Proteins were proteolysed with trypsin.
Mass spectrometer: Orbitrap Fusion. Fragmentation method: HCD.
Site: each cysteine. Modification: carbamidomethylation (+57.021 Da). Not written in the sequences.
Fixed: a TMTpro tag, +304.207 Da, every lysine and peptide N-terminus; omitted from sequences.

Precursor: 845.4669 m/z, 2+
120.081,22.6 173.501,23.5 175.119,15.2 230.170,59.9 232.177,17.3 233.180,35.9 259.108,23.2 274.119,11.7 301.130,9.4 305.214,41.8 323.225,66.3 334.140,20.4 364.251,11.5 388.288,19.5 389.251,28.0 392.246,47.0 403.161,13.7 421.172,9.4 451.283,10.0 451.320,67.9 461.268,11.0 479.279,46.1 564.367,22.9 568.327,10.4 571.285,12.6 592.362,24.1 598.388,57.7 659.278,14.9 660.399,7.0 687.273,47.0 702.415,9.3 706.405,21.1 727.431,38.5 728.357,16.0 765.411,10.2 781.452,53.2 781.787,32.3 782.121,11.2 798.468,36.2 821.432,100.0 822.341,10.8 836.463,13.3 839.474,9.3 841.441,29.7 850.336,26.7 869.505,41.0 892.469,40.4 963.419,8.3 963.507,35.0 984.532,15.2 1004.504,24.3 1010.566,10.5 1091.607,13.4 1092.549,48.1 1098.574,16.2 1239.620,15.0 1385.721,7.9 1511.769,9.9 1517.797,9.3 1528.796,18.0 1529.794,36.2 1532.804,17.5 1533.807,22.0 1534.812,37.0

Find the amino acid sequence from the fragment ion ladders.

For the precursor at m/z 845.4669 in charge state 2+, the neutral mass is 1688.919 Da.

Start at 19.018 (water plus a proton) and follow the y series from the C-terminus:
y1 451.320: +432.302 = K(+304.21)
y2 598.388: +147.068 = F
y3 727.431: +129.043 = E
y4 798.468: +71.037 = A
y5 869.505: +71.037 = A
y6 984.532: +115.027 = D
y7 1098.574: +114.042 = N
Gap between the last y ion and the whole peptide (MH+): 591.35 = tentatively M + R, or T + W, after taking off the terminal +304.21, order unknown

Stepping through the b ions from the N-terminus, beginning from a proton (1.007):
b1 392.246: +391.239 = S with the terminal +304.21
b2 479.279: +87.033 = S
b3 592.362: +113.083 = L/I
b4 706.405: +114.043 = N
b5 821.432: +115.027 = D
b6 892.469: +71.037 = A
b7 963.507: +71.038 = A
b8 1092.549: +129.042 = E
b9 1239.620: +147.071 = F
MH+ less water exceeds the last b ion by 432.30, corresponding to K(+304.21)

The matched sequence, SSINDAAEFK, has a theoretical mass of 1688.923 Da. Telling L from I takes more than these masses.

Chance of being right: 99%
Assignments:
imm(F): 120.081
intact tag: 305.214
a1: 364.251
b1: 392.246
a2: 451.283
y1: 451.320
b2-H2O: 461.268
b2: 479.279
a3: 564.367
b3: 592.362
y2: 598.388
b4: 706.405
y3: 727.431
y4: 798.468
b5: 821.432
parent-H2O++: 836.463
y5: 869.505
b6: 892.469
b7: 963.507
y6: 984.532
b8: 1092.549
y7: 1098.574
b9: 1239.620